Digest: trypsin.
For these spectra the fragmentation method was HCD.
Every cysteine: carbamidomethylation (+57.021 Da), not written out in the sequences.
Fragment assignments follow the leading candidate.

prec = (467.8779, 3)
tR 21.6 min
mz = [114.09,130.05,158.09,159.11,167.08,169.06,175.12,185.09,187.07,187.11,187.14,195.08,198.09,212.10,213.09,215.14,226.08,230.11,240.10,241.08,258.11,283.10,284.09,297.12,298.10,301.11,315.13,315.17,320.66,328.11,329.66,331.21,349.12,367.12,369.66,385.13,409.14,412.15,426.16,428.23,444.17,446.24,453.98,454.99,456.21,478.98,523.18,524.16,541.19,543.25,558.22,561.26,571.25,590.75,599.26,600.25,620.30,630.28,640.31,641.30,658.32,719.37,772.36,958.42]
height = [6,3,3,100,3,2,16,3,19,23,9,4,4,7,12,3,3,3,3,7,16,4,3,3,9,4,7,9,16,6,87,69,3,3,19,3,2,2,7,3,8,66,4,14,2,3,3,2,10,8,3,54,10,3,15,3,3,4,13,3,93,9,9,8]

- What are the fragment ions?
  y1 +R = 175.12 | y3 +GV = 331.21 | y4 +D = 446.24 | y5 +D = 561.26 | y6 +P = 658.32 | y6^2 = 329.66 | y7 +N = 772.36 | y9 +GE = 958.42 | b2 +SV = 187.11 | b3 +Q = 315.17 | b6 +EGE = 630.28 | y1-NH3 = 158.09 | y4-H2O = 428.23 | y5-H2O = 543.25 | y6-H2O = 640.31 | y6-H2O^2 = 320.66 | y11-H2O^2 = 599.26 | a2 = 159.11 | int(EG-H2O) = 169.06 | int(PD-CO) = 185.09 | int(EG) = 187.07 | int(NP) = 212.10 | int(PD) = 213.09 | int(QE-CO) = 230.11 | int(QE-H2O) = 240.10 | int(QE) = 258.11 | int(GEN-H2O) = 283.10 | int(QEG-H2O) = 297.12 | int(GEN) = 301.11 | int(QEG) = 315.13 | int(PDD) = 328.11 | int(QEGE) = 444.17

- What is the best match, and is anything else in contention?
  * SVQEGENPDDGVR, 99%

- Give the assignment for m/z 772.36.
  mz=772.36; ion=y7; description=the last 7 residues (NPDDGVR), charge 1+

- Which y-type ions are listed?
  y1, y3, y4, y5, y6, y7 and y9.